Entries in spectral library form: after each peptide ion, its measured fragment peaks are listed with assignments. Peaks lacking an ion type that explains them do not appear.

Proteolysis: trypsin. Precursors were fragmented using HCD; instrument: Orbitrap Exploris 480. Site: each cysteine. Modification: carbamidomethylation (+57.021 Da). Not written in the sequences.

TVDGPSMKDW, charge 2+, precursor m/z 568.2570
Peak: 159.091 / 55 "imm W"
Peak: 173.127 / 999 "a2"
Peak: 183.112 / 41 "b2-H2O"
Peak: 201.122 / 253 "b2"
Peak: 205.096 / 45 "y1"
Peak: 448.216 / 89 "y3"
Peak: 763.337 / 53 "y6"
Peak: 820.359 / 83 "y7"
Peak: 935.378 / 119 "y8"
P(correct): 99%

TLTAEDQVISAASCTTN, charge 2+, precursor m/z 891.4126
Peak: 133.042 / 292 "imm C(cam)"
Peak: 133.060 / 834 "y1"
Peak: 185.091 / 277 "internal-TT-H2O"
Peak: 187.143 / 676 "a2"
Peak: 197.127 / 317 "b2-H2O"
Peak: 203.101 / 416 "internal-TT"
Peak: 215.137 / 788 "b2"
Peak: 216.097 / 233 "y2-H2O"
Peak: 217.080 / 313 "y2-NH3"
Peak: 230.111 / 273 "internal-SAA"
Peak: 234.107 / 999 "y2"
Peak: 248.069 / 276 "internal-SC"
Peak: 262.083 / 241 "internal-CT"
Peak: 316.187 / 222 "b3"
Peak: 317.144 / 374 "y3-H2O"
Peak: 335.152 / 343 "y3"
Peak: 369.212 / 292 "b4-H2O"
Peak: 495.179 / 323 "y4"
Peak: 582.206 / 221 "y5"
Peak: 603.291 / 251 "a6"
Peak: 631.288 / 248 "b6"
Peak: 741.337 / 307 "b7-H2O"
Peak: 759.351 / 454 "b7"
Peak: 811.314 / 297 "y8"
Peak: 840.404 / 500 "b8-H2O"
Peak: 858.415 / 698 "b8"
Peak: 971.499 / 237 "b9"
P(correct): 99%

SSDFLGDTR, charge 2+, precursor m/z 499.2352
Peak: 120.080 / 875 "imm F"
Peak: 147.076 / 381 "a2"
Peak: 157.060 / 222 "b2-H2O"
Peak: 175.071 / 243 "b2"
Peak: 175.118 / 969 "y1"
Peak: 272.087 / 291 "b3-H2O"
Peak: 276.166 / 999 "y2"
Peak: 290.097 / 338 "b3"
Peak: 448.213 / 479 "y4"
Peak: 561.297 / 452 "y5"
Peak: 708.364 / 320 "y6"
Peak: 823.391 / 343 "y7"
P(correct): 99%